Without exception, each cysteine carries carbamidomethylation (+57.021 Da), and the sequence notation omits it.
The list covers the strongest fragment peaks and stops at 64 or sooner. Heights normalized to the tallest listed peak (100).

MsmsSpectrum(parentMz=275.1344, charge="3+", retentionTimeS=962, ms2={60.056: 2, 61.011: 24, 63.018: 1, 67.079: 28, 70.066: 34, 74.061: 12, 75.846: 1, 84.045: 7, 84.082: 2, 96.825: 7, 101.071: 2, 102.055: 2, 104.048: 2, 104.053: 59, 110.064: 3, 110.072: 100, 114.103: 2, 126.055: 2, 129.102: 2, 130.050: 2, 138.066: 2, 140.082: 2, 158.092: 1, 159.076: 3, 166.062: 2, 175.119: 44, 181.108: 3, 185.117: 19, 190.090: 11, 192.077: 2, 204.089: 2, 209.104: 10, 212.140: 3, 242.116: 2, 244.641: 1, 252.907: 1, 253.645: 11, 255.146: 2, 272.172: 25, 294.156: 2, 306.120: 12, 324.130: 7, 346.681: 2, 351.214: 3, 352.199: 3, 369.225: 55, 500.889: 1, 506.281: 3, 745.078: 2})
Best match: MDAHPPR (secure, 99%)
Modifications: none
Calculated mass: 822.3807 Da
Mass error: +0.9 ppm
Measured neutral mass: 822.381 Da
Matched peaks: immonium P = 70.066, immonium M = 104.053, immonium H = 110.072, y1-NH3 = 158.092, y1 = 175.119, int. AH-CO = 181.108, y3++ = 185.117, int. AH = 209.104, y4++ = 253.645, y2-NH3 = 255.146, y2 = 272.172, int. DAH = 324.130, y6++ = 346.681, y3-H2O = 351.214, y3-NH3 = 352.199, y3 = 369.225, y4 = 506.281

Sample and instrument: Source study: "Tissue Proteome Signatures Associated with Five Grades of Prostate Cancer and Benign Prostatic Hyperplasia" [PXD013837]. The sample derives from Homo sapiens. Experimental condition: material: prostate tissue; clinical group: benign prostatic hyperplasia. Enzyme used for proteolysis: trypsin. Spectra were acquired by HCD fragmentation; the instrument was Q Exactive.